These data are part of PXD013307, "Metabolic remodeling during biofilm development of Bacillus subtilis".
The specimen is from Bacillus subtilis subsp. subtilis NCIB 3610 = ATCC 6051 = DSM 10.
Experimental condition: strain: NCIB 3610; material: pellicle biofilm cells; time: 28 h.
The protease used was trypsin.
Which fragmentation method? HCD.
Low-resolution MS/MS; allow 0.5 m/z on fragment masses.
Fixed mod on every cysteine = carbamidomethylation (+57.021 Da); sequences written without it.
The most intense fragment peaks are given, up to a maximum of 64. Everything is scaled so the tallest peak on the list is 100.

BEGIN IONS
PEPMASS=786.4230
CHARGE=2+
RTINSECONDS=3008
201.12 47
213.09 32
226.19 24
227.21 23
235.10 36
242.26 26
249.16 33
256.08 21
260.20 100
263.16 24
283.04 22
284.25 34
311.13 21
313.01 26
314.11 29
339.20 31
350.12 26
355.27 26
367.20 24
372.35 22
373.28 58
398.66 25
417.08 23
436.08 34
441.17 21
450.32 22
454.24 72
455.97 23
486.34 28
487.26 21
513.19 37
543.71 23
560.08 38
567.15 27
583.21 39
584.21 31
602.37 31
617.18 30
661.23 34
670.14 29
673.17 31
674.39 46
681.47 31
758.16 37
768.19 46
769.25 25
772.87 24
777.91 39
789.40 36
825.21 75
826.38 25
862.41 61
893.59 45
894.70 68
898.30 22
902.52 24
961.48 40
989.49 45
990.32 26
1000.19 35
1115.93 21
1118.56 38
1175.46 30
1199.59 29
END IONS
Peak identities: y2 = 260.20 | a3 = 311.13 | b3 = 339.20 | y3-H2O = 355.27 | y3 = 373.28 | b4 = 454.24 | y4 = 486.34 | b10++ = 543.71 | b5 = 583.21 | b6 = 670.14 | y6 = 674.39 | y12++ = 681.47 | y7 = 789.40 | b8 = 898.30 | y8 = 902.52 | y9 = 989.49 | y9 isotope = 990.32 | y10 = 1118.56 | b11 = 1199.59
Peptide call: (pyro)-QVKDESLDGMLIIK, 0.99
Monoisotopic mass: 1570.8276 Da | Backbone bonds with an ion: 10 of 13 | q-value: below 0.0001 | Protein's organism: Bacillus subtilis | Measured neutral mass: 1570.831 Da